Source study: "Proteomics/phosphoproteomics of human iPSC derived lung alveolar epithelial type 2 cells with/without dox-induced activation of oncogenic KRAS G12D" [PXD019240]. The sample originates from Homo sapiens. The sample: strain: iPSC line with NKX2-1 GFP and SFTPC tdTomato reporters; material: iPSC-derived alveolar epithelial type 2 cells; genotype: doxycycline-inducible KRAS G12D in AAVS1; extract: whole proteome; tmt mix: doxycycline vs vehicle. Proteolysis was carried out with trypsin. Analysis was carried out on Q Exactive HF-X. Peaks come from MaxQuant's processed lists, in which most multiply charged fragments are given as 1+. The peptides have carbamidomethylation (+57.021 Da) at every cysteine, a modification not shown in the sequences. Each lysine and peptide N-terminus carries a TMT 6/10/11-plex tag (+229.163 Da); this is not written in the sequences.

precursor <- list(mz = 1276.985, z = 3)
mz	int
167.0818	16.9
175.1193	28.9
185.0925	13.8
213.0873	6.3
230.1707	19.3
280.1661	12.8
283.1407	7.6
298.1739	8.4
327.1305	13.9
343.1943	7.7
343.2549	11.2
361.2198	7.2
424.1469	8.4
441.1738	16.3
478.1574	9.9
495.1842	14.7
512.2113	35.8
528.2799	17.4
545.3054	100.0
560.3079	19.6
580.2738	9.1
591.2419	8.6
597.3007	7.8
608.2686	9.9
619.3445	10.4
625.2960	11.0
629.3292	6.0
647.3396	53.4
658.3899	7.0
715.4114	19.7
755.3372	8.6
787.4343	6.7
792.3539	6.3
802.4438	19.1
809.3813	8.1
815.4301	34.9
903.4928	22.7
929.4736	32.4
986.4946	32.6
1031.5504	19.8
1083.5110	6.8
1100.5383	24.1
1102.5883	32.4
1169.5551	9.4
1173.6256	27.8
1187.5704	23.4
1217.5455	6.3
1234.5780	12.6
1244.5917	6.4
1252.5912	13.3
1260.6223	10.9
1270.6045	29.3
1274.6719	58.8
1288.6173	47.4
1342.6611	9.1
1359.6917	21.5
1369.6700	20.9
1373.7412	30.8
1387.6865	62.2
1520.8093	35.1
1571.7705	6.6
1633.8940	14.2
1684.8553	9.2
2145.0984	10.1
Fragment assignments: 175.1193 = y1; 361.2198 = y3; 545.3054 = y5; 658.3899 = y6; 715.4114 = y7; 802.4438 = y8; 903.4928 = y9; 1031.5504 = y10; 1102.5883 = y11; 1173.6256 = y12; 1274.6719 = y13; 1373.7412 = y14; 1520.8093 = y15; 1633.8940 = y16; 2145.0984 = y21; 343.2549 = b1; 560.3079 = b3; 647.3396 = b4; 815.4301 = b6; 929.4736 = b7; 986.4946 = b8; 1100.5383 = b9; 1187.5704 = b10; 1288.6173 = b11; 1387.6865 = b12; 1571.7705 = b14; 1684.8553 = b15; 528.2799 = y5-NH3; 629.3292 = b4-H2O; 1083.5110 = b9-NH3; 1169.5551 = b10-H2O; 1270.6045 = b11-H2O; 1369.6700 = b12-H2O; 619.3445 = a4; 787.4343 = a6; 1260.6223 = a11; 1359.6917 = a12; 167.0818 = int(SP-H2O); 185.0925 = int(SP); 213.0873 = int(PD); 283.1407 = int(PAN); 327.1305 = int(PDN); 441.1738 = int(PDNN); 512.2113 = int(PDNNA); 625.2960 = int(PDNNAL); 230.1707 = intact tag
Possible sequences:
- LGCSPANGNSTVPSLPDNNALFVTAAQTSGLPSSVR [confident, 99%]
Modifications: only the fixed ones; Chemical formula: C160[13C]4H267N46[15N]O56S; Bond coverage: 26 of 35; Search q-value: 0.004; Neutral mass: 3827.933 Da; Stretches of unproven order: G2-C3, P5-A6, P13-S14, P16-A20, P32-S33, S34-V35